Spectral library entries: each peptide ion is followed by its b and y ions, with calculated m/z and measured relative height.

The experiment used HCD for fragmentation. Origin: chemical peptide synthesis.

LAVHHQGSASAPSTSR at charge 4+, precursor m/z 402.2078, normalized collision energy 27
175.119 75 y1
182.103 15 y3++
185.128 180 b2
262.151 99 y2
274.145 903 y5++
284.197 13 b3
309.664 16 y6++
343.690 25 b6++
363.199 407 y3
372.201 83 b7++
415.211 57 b13+++
415.717 291 b8++
421.256 38 b4
432.215 82 y9++
450.231 999 y4
451.236 541 b9++
494.752 464 b10++
530.270 256 b11++
547.283 531 y5
558.315 65 b5
618.321 16 y6
686.373 35 b6
743.395 30 b7
830.427 31 b8
901.464 33 b9

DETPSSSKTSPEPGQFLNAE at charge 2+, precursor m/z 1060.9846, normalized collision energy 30
148.060 35 y1
219.098 115 y2
245.077 519 b2
333.140 215 y3
346.124 293 b3
446.225 194 y4
593.293 124 y5
752.868 51 y14++
764.842 82 b15++
832.368 49 b8
838.376 176 b16++
875.426 999 y8
888.426 382 y17++
933.416 186 b9
938.950 50 y18++
987.458 211 b19++
1004.468 41 y9
1020.448 329 b10
1101.521 200 y10
1188.553 48 y11
1246.543 570 b12

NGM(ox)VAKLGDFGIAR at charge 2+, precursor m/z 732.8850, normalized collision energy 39
172.072 231 b2
175.119 999 y1
319.107 551 b3
418.175 101 b4
563.330 965 y5
610.311 101 b12++
678.357 96 y6
735.378 666 y7
848.462 639 y8
976.557 424 y9
1047.595 534 y10
1146.663 131 y11

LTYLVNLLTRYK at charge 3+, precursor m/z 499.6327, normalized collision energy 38
147.113 61 y1
215.139 206 b2
310.176 72 y2
340.708 13 y5++
378.202 191 b3
397.250 33 y6++
454.272 73 y7++
466.277 96 y3
503.806 122 y8++
560.348 64 y9++
567.325 552 y4
641.880 35 y10++
680.409 733 y5
692.403 11 y11++
704.398 26 b6
793.493 399 y6
907.536 999 y7
1006.604 688 y8
1119.688 203 y9

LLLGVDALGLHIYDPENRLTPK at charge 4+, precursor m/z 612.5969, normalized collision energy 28
147.113 10 y1
227.175 609 b2
244.166 71 y2
340.259 46 b3
364.724 35 y6++
397.281 21 b4
449.242 18 y11+++
477.772 656 y8++
535.285 11 y9++
551.630 21 y14+++
589.325 19 y15+++
613.004 97 y16+++
616.817 29 y10++
651.346 215 y17+++
673.359 40 y11++
684.369 203 y18+++
703.376 610 y19+++
728.441 19 y6
735.407 93 b20+++
741.071 999 y20+++
741.889 79 y12++
778.765 46 y21+++
798.431 28 y13++
826.941 245 y14++
883.483 162 y15++
919.002 73 y16++
954.537 41 y8
976.515 218 y17++
1026.050 40 y18++
1054.560 101 y19++

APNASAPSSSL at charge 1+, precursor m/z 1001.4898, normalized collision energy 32
132.102 10 y1
169.097 74 b2
219.134 43 y2
283.140 552 b3
306.166 74 y3
354.177 285 b4
393.198 39 y4
441.209 275 b5
490.251 999 y5
512.246 309 b6
561.288 235 y6
609.299 18 b7
648.320 15 y7
696.331 26 b8
719.357 19 y8
783.363 25 b9
870.395 12 b10
930.453 35 y10

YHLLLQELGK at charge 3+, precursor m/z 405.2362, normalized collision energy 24
147.113 109 y1
204.134 435 y2
287.663 56 y5++
301.130 305 b2
317.218 322 y3
320.694 37 b5++
344.205 93 y6++
414.214 814 b3
446.261 637 y4
527.298 999 b4
574.320 397 y5
640.382 449 b5
687.404 38 y6
768.440 94 b6
897.483 58 b7

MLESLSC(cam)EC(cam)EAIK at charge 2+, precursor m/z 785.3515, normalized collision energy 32
147.113 188 y1
245.132 812 b2
260.197 88 y2
331.234 144 y3
374.174 261 b3
375.179 28 y6++
455.194 29 y7++
460.277 95 y4
461.206 138 b4
498.710 44 y8++
555.252 14 y9++
574.291 18 b5
598.768 5 y10++
620.307 225 y5
661.323 7 b6
749.350 190 y6
909.380 329 y7
996.412 999 y8
1109.497 249 y9
1196.529 472 y10
1239.469 5 b10
1310.506 7 b11
1325.571 365 y11
1438.655 37 y12

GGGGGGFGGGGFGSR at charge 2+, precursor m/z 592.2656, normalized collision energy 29
115.050 34 b2
172.072 70 b3
175.119 46 y1
229.093 138 b4
262.151 31 y2
286.115 139 b5
319.172 116 y3
343.136 130 b6
347.667 7 y8++
421.201 73 y9++
449.712 26 y10++
466.241 48 y4
478.223 35 y11++
490.204 69 b7
506.733 46 y12++
523.262 75 y5
535.244 65 y13++
547.226 18 b8
563.755 31 y14++
580.284 140 y6
604.247 9 b9
637.305 287 y7
661.269 6 b10
694.327 999 y8
718.290 4 b11
841.395 218 y9
865.359 4 b12
898.417 161 y10
922.380 1 b13
955.438 101 y11
1012.460 22 y12
1069.481 9 y13

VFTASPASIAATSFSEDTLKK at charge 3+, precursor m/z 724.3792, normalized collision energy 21
147.113 6 y1
247.144 296 b2
275.208 5 y2
348.192 79 b3
419.229 21 b4
489.340 6 y4
506.261 22 b5
527.774 2 y9++
578.298 3 y10++
603.314 3 b6
613.817 2 y11++
649.335 4 y12++
705.877 3 y13++
733.409 4 y6
749.393 8 y14++
784.912 8 y15++
820.441 10 y7
833.438 343 y16++
874.467 2 b9
876.954 286 y17++
912.473 236 y18++
962.997 999 y19++
967.509 7 y8
1036.531 71 y20++
1054.542 9 y9
1155.589 12 y10
1226.626 10 y11
1297.663 12 y12

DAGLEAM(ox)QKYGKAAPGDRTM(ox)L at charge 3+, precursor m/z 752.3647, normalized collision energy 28
132.102 88 y1
187.071 203 b2
244.093 621 b3
357.177 193 b4
403.197 292 y7++
486.219 76 b5
536.286 72 y4
538.282 52 y10++
557.257 85 b6
648.324 61 y12++
690.335 346 b13++
712.372 155 y13++
725.853 232 b14++
776.401 43 y14++
805.387 999 y7
849.919 130 y15++
876.424 350 y8
885.437 282 y16++
947.461 270 y9
949.959 398 y17++
1035.011 119 y19++

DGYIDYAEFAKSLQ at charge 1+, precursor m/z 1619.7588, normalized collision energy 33
147.076 170 y1
260.160 103 y2
336.119 857 b3
449.203 350 b4
475.287 999 y4
546.325 658 y5
564.230 508 b5
693.393 511 y6
727.293 338 b6
798.330 489 b7
822.436 244 y7
893.473 137 y8
927.373 481 b8
1056.536 163 y9
1074.442 192 b9
1145.479 168 b10
1171.563 64 y10
1360.606 359 b12
1473.690 66 b13
1504.732 32 y13

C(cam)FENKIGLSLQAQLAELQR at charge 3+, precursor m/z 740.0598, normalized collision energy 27
175.119 326 y1
308.106 134 b2
416.262 231 y3
525.258 163 b9++
545.304 376 y4
581.800 175 b10++
616.341 999 y5
645.829 405 b11++
681.348 306 b12++
729.425 610 y6
745.377 256 b13++
792.371 199 b6
801.919 153 b14++
834.494 128 y15++
857.484 795 y7
928.521 925 y8
962.476 367 b8
1049.508 207 b9
1056.580 557 y9
1361.688 156 b12

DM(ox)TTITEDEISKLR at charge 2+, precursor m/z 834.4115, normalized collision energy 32
175.119 155 y1
263.070 395 b2
288.203 62 y2
364.117 124 b3
416.298 49 y3
465.165 78 b4
503.330 124 y4
545.791 57 y9++
602.333 16 y10++
616.414 84 y5
652.856 52 y11++
679.297 12 b6
703.380 63 y12++
745.457 188 y6
747.356 129 b13++
776.898 31 y13++
860.484 225 y7
989.526 258 y8
1090.574 999 y9
1203.658 341 y10
1304.706 168 y11
1405.753 149 y12